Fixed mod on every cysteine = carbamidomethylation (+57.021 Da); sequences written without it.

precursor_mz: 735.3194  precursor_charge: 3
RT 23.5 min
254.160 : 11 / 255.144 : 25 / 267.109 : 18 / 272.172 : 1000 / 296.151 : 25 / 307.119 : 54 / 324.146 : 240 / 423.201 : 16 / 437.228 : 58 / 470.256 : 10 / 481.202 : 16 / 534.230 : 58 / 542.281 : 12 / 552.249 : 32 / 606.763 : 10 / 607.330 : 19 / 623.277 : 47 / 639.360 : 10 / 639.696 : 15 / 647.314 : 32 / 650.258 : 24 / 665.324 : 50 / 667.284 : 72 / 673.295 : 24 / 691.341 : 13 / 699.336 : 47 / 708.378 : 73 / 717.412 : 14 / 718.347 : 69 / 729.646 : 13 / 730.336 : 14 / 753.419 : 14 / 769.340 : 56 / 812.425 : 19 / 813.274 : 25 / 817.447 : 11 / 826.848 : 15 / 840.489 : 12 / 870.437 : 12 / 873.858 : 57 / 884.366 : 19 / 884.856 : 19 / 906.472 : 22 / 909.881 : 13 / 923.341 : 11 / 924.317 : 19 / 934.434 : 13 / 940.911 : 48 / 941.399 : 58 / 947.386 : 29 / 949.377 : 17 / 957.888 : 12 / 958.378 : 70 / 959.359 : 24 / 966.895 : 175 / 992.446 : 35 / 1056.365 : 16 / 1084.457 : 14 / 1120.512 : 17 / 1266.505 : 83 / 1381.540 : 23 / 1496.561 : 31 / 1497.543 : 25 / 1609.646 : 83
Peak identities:
254.160  y2-H2O+
255.144  y2-NH3+
272.172  y2+
296.151  a2+
324.146  b2+
437.228  b3+
481.202  int. HLDD
552.249  b4+
606.763  y10++
667.284  b5+
673.295  y17+++
729.646  parent-NH3+++
730.336  y6+
769.340  y13++
826.848  y14++
884.366  y15++
940.911  y16++
947.386  y8+
957.888  b16-H2O++
958.378  b16-NH3++
966.895  b16++
992.446  b8+
1084.457  y9+
1120.512  b9+
Call: WHLDDPLDQHGCEVDDPR
Certainty: confident
Molecular formula: C93H134N28O33S | Matched intensity: 63% | Protein: Immunity MXAN-0049 protein domain-containing protein (MXAN_0847, Q1DE14) | Location: 21-38

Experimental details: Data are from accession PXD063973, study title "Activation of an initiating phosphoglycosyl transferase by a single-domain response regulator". Sample species: Myxococcus xanthus DK 1622. The sample: strain: DK1622 background; material: cells. The peptides result from digestion with trypsin. Tandem mass spectra were obtained on Orbitrap Exploris 480 by means of HCD fragmentation.